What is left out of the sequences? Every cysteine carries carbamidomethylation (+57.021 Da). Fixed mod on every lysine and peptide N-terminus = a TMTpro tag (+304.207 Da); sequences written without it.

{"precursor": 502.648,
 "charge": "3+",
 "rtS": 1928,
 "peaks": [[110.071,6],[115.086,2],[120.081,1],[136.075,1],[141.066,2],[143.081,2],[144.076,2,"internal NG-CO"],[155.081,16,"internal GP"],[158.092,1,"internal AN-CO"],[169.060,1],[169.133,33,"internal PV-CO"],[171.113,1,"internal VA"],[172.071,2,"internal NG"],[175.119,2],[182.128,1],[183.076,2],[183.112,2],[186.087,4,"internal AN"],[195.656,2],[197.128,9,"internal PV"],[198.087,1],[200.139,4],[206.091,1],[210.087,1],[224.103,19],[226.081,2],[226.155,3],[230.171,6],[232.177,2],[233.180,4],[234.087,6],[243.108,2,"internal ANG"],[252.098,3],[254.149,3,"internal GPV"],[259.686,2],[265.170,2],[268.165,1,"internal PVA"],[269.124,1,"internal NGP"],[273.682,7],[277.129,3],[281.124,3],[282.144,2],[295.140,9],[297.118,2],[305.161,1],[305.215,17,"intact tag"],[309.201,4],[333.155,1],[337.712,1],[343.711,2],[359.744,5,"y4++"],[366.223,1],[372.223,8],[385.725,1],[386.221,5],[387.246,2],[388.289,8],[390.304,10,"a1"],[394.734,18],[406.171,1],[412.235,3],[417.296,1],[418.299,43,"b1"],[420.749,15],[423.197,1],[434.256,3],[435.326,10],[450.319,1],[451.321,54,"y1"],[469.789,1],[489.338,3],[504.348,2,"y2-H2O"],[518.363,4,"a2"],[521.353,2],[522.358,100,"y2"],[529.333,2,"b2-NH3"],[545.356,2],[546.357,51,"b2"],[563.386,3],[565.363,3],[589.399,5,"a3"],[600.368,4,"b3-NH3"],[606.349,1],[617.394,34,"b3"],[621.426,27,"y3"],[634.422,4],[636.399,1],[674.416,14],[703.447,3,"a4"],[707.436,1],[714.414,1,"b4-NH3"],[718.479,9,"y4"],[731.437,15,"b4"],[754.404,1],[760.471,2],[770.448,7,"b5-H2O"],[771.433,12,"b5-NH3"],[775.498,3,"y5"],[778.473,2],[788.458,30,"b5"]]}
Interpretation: LQANGPVAK
Probability: 0.99
Elemental formula: C55[13C]14H118N14[15N]4O18; Theoretical neutral mass: 1504.9223 Da; Matched intensity: 69%; Protein match: Nucleolar and coiled-body phosphoprotein 1 (NOLC1, Q14978); Location: 68-76; Order not fixed by the main ion series: none

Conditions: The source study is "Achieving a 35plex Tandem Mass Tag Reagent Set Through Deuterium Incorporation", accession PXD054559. Organism(s): Homo sapiens. The study extends TMTpro isobaric tagging to a 35-plex set by adding deuterium-containing reporter variants, normalising non-deuterated and deuterated channels as separate sub-plexes joined by a bridge channel. The approach was applied to compare protein expression between human cell lines and to a cysteine chemoproteomics experiment for compounds binding Pin1 cysteine-113. Recorded for this sample: material: cells. Enzymatic digestion was performed using trypsin. Spectra were acquired by HCD fragmentation.